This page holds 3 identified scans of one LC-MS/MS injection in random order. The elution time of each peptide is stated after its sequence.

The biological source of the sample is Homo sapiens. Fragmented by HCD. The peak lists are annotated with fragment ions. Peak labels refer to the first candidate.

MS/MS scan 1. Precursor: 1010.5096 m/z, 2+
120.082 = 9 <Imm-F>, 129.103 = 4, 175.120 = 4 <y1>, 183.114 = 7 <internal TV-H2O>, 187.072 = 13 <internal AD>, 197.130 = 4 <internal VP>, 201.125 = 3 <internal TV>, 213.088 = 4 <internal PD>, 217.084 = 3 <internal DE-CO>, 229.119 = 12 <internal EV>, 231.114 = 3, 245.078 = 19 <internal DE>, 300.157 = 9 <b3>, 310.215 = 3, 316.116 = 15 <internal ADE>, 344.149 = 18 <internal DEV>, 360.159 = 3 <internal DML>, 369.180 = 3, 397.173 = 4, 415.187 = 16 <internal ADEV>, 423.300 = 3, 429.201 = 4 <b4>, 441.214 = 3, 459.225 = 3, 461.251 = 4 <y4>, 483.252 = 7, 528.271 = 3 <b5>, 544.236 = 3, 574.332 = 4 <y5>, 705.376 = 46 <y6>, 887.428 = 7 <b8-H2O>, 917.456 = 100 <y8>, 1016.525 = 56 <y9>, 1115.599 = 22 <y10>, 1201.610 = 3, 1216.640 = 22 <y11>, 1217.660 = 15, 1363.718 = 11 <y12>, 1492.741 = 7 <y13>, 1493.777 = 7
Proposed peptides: {"IADEVEFTVVPDMLSAQR": 0.98}
Eluted at 56.3 min

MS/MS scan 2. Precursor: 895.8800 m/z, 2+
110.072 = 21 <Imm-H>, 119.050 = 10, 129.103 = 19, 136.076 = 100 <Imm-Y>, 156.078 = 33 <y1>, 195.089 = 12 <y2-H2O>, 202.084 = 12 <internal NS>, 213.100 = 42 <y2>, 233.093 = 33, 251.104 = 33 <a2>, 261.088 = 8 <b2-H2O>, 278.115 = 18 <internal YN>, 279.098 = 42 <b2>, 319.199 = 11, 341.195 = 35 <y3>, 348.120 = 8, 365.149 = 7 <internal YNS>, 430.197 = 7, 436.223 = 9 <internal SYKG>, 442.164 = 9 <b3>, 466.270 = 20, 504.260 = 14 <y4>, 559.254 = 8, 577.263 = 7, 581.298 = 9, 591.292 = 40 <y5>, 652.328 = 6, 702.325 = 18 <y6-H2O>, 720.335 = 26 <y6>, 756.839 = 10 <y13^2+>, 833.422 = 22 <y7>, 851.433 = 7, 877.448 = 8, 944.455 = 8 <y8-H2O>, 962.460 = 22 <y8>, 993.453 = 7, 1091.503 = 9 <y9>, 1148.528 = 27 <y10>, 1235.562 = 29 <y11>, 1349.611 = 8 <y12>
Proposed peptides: {"YDYNSGEELESYKGH": 0.99}
Eluted at 32.3 min

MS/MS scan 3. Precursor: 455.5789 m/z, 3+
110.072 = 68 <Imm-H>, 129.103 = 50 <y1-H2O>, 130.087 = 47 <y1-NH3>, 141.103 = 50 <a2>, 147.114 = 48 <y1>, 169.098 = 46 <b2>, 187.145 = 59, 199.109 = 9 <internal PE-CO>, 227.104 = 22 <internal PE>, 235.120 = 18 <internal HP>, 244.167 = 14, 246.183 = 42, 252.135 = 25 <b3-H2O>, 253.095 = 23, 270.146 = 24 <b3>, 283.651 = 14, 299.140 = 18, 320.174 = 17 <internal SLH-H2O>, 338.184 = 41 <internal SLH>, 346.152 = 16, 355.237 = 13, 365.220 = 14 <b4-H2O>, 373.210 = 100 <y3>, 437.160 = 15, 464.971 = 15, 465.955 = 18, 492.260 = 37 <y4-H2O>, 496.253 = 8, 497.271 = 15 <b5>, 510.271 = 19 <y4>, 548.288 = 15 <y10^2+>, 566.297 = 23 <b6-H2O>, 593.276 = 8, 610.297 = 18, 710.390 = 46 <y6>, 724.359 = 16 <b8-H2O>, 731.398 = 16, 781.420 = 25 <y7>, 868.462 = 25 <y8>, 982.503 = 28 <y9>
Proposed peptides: {"PATINSASLHPEK": 0.99}
Eluted at 27.5 min